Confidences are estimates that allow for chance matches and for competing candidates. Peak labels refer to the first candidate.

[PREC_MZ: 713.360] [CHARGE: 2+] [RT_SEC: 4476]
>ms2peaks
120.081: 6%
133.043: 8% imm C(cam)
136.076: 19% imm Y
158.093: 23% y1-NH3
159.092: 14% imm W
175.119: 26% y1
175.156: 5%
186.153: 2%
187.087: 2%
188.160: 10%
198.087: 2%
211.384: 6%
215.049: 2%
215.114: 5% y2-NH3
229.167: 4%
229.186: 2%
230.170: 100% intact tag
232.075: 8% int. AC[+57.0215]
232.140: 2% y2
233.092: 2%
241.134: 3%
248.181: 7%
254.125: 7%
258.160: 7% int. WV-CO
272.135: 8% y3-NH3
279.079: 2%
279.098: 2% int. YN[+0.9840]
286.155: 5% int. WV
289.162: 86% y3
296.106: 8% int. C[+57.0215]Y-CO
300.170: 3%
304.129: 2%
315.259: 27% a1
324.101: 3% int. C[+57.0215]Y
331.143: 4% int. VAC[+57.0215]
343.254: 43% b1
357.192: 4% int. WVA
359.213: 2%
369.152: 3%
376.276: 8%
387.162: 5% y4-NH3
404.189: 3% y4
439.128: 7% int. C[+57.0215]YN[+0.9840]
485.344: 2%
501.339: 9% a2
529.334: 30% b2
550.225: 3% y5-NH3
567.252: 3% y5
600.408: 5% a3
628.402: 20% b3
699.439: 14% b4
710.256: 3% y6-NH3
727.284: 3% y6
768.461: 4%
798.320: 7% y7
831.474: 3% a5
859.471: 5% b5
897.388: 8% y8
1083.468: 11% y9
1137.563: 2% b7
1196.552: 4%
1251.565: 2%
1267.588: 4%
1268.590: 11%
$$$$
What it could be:
1. [+229.1629]-LWVAC[+57.0215]YN[+0.9840]GGR, 0.99
Modifications: a TMT 6/10/11-plex tag on the N-terminus, carbamidomethylation on C5 and deamidation on N7
Molecular formula: C61[13C]4H97N16[15N]O17S
Calculated monoisotopic mass: 1424.7074 Da
Backbone bonds with an ion: 9 of 9
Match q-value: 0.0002
Protein's organism: Mus musculus
Observed mass: 1424.705 Da

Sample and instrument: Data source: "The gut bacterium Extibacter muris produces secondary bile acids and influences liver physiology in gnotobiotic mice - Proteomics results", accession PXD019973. The biological material was derived from Mus musculus. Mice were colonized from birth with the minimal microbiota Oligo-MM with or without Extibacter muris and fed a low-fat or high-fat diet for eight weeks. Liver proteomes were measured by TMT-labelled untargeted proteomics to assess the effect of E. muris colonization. Experimental condition: material: liver. Proteins were subjected to digestion with trypsin. The mass spectrometer was Q Exactive HF.